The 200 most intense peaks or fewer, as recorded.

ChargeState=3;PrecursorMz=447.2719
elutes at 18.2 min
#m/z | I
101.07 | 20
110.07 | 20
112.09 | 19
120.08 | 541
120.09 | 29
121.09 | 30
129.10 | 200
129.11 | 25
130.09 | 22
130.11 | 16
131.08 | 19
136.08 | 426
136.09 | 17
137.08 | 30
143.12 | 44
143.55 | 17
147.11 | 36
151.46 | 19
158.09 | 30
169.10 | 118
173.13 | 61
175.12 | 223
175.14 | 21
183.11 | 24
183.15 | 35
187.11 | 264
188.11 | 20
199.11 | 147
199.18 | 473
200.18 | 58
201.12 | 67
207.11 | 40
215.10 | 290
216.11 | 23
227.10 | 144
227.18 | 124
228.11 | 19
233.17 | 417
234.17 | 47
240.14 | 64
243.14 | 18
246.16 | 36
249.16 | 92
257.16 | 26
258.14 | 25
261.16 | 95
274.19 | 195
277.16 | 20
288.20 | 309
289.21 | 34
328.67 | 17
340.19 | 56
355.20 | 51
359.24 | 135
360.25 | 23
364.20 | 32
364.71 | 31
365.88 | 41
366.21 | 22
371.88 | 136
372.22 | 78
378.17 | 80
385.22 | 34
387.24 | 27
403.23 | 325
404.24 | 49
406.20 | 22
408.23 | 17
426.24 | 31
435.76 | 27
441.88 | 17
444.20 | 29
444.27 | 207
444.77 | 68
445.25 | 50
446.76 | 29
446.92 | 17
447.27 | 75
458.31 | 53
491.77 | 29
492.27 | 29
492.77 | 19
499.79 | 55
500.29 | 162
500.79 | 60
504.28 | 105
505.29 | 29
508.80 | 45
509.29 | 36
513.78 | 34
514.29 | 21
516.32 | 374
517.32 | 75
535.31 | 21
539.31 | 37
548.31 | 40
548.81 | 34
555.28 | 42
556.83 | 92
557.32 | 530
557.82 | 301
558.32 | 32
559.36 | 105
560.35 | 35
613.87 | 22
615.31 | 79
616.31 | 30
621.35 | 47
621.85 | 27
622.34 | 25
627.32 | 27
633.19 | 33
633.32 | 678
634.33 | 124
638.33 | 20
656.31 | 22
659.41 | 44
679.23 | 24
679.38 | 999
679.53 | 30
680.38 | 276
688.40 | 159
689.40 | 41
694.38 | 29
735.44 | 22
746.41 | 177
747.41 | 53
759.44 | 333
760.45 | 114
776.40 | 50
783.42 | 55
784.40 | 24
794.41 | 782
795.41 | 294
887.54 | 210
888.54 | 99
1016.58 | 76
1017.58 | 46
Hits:
* LLPEKAETVLAR 99%
Modifications: none; Molecular formula: C60H106N16O18; Mass error: +5.0 ppm; Intensity explained: 30%; Bonds covered: 11 of 11; Organism: Acididesulfobacillus acetoxydans; Neutral mass: 1338.794 Da; Residues the ladder does not order: none
Identified fragments:
y1: 175.12
y2: 246.16
y3: 359.24
y4: 458.31
y5: 559.36
y6: 688.40
y7: 759.44
y8: 887.54
y8²⁺: 444.27
y9: 1016.58
y9²⁺: 508.80
y10²⁺: 557.32
y10³⁺: 371.88
y11²⁺: 613.87
b2: 227.18
y1-NH3: 158.09
y8-NH3²⁺: 435.76
y9-H2O²⁺: 499.79
y9-NH3²⁺: 500.29
y10-H2O²⁺: 548.31
a2: 199.18
int. PEK: 355.20
int. PEKA: 426.24
int. PEKAE: 555.28
imm(R-NH3): 112.09
imm(R): 129.11
a2 13C: 200.18
y3 13C: 360.25
y10³⁺ 13C: 372.22
y8²⁺ 13C: 444.77
y9-NH3²⁺ 13C: 500.79
y10-H2O²⁺ 13C: 548.81
y10²⁺ 13C: 557.82
y10²⁺ 13C2: 558.32
y6 13C: 689.40
y7 13C: 760.45
y8 13C: 888.54
y9 13C: 1017.58
Likely also present: VDYIEVR/2 at m/z 447.24, with b2 215.10, y2 274.19, b3 378.17, y3 403.23, y4 516.32, y5 679.38, y6 794.41

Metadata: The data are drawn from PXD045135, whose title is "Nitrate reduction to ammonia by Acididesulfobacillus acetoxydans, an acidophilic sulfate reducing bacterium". Species: Acididesulfobacillus acetoxydans. Experimental condition: strain: DSM 29876; material: cells; medium: anoxic basal medium with glycerol and yeast extract; time: mid-exponential phase; treatment: nitrate as electron acceptor (20 mM nitrate). Proteins were cut into peptides with trypsin. Instrument: Orbitrap Exploris 480; fragmentation: HCD.